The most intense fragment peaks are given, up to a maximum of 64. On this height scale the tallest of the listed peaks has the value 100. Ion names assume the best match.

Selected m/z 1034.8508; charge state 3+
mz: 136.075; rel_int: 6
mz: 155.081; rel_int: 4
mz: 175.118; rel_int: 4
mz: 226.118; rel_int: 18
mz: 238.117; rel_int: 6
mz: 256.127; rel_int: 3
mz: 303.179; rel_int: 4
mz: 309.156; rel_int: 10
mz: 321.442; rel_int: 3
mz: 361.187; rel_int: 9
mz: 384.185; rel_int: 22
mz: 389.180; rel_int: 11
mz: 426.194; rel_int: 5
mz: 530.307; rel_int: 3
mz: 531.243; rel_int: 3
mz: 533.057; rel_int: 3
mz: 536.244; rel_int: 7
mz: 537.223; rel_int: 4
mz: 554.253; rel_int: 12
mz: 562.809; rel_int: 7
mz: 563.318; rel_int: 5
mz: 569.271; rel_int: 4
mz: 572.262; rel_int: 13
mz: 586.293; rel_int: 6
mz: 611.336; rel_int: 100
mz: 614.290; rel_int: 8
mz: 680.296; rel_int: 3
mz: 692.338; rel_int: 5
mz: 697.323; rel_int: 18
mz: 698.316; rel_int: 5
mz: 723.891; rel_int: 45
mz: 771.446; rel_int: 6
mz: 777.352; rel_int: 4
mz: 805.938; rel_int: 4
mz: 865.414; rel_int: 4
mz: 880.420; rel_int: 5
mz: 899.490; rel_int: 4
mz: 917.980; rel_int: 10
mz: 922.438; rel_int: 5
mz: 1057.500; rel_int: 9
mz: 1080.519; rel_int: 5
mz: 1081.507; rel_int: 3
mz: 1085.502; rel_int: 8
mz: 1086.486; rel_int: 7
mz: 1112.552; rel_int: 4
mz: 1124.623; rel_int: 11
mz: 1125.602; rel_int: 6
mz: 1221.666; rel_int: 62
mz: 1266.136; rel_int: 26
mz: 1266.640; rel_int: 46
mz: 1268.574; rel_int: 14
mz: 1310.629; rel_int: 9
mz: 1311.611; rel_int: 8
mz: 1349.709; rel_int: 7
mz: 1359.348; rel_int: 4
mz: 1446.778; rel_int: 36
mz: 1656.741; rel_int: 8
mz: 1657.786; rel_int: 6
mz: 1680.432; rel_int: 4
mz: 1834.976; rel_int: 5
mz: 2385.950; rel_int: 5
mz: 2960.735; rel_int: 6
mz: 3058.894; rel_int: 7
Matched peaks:
136.075,immonium Y
155.081,int PG
175.118,y1
226.118,int QP
238.117,int PSA-H2O
256.127,int PSA
303.179,y2
309.156,int PPN
384.185,int PSAQ
389.180,int PYQ
426.194,b5-H2O
530.307,y4
554.253,b6-H2O
562.809,y9++
569.271,int PPNPY
572.262,b6
611.336,y10++
614.290,int PYQPAG
723.891,y13++
771.446,y6
880.420,b9
899.490,y7
917.980,y17++
1124.623,y9
1221.666,y10
1266.136,y23++
1266.640,y23++ isotope
1268.574,b12
1349.709,y12
1446.778,y13
1656.741,b16
1834.976,y17
Sequence: STPSAQPPNPYQPAGYPGAPPQQLQQVQR - 90%
Mass error: -0.4 ppm; Backbone bonds with an ion: 12 of 28; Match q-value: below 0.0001; Protein's organism: Caenorhabditis elegans

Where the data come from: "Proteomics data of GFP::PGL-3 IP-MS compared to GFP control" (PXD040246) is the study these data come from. The sample derives from Caenorhabditis elegans. The sample: material: embryos; treatment: heat stress (26 °C); extract: GFP-Trap immunoprecipitation. Enzymatic digestion was performed using trypsin. The peptide ions were fragmented by HCD; the mass spectrometer was Orbitrap Exploris 480.